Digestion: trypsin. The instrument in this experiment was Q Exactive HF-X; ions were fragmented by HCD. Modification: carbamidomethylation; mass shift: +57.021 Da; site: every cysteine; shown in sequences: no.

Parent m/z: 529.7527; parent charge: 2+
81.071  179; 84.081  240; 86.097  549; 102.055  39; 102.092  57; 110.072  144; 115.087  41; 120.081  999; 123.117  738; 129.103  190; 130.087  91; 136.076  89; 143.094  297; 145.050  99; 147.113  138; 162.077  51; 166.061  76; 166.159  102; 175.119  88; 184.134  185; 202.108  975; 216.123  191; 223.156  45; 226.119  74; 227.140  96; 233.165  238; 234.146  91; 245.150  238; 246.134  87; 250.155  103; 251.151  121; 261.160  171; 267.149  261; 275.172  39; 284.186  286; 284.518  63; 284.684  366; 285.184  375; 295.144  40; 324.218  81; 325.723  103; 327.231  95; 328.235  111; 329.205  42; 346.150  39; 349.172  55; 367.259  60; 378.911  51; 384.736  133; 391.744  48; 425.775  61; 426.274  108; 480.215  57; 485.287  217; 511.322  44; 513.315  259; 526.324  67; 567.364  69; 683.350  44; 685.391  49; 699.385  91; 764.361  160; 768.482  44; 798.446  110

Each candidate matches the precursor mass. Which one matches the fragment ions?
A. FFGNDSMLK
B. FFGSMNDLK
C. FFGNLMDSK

Option: C; peptide: FFGNLMDSK. Number of matched b and y ions: 3 for A, 3 for B and 6 for C.

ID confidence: 99%
Peak labels: 147.113 is y1 | 234.146 is y2 | 349.172 is y3 | 480.215 is y4 | 764.361 is y7 | 295.144 is b2 | 129.103 is y1-H2O | 130.087 is y1-NH3 | 267.149 is a2 | 84.081 is Imm-K-NH3 | 86.097 is Imm-L/I | 120.081 is Imm-F